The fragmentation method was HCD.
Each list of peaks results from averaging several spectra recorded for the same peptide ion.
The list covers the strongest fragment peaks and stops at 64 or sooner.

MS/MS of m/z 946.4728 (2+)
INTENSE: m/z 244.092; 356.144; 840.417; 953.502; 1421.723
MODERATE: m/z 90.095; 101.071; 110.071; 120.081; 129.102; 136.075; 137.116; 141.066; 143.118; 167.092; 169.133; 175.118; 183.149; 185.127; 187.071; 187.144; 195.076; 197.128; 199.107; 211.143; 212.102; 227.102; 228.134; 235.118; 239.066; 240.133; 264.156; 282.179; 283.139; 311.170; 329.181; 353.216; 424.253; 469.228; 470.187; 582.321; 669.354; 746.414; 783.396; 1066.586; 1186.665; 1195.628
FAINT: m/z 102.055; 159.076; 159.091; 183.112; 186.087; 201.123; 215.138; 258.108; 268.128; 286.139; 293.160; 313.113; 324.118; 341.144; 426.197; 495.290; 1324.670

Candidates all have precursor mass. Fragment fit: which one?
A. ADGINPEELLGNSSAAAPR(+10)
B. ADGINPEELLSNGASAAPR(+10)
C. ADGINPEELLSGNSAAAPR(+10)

Answer: A
The number of matched b and y ions is 16 for A, 13 for B and 14 for C.

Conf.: near certain, 99%
Explained peaks:
102.055  imm. E
159.076  a2
185.127  y1
187.071  b2
199.107  internal-PE-CO
212.102  internal-NP
227.102  internal-PE
228.134  internal-IN
240.133  internal-AAP
244.092  b3
282.179  y2
286.139  internal-DGI
311.170  internal-AAAP
341.144  internal-NPE
353.216  y3
356.144  internal-PEE
424.253  y4
469.228  internal-PEEL
470.187  internal-NPEE
495.290  y5
582.321  y6
669.354  y7
783.396  y8
840.417  y9
953.502  y10
1066.586  y11
1195.628  y12
1324.670  y13
1421.723  y14